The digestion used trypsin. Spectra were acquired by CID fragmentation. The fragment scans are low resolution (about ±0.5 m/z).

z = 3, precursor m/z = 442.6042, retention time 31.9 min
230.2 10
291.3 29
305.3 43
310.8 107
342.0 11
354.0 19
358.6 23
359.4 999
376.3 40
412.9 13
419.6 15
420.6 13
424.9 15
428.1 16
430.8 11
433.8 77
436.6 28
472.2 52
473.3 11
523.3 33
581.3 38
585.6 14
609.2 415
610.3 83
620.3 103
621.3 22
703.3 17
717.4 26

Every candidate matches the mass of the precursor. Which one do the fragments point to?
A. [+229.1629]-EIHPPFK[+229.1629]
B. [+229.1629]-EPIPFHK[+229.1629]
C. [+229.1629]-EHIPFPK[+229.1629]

A fits best.

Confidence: firm
Fragment annotation:
| m/z | ion |
|---|---|
| 359.4 | y4++ |
| 609.2 | b3 |
| 310.8 | y3++ |
| 620.3 | y3 |
| 610.3 | b3 isotope |
| 472.2 | b2 |
| 305.3 | b3++ |
| 376.3 | y1 |
| 581.3 | a3 |
| 523.3 | y2 |
| 436.6 | prec-H2O+++ |
| 717.4 | y4 |
| 621.3 | y3 isotope |
| 473.3 | b2 isotope |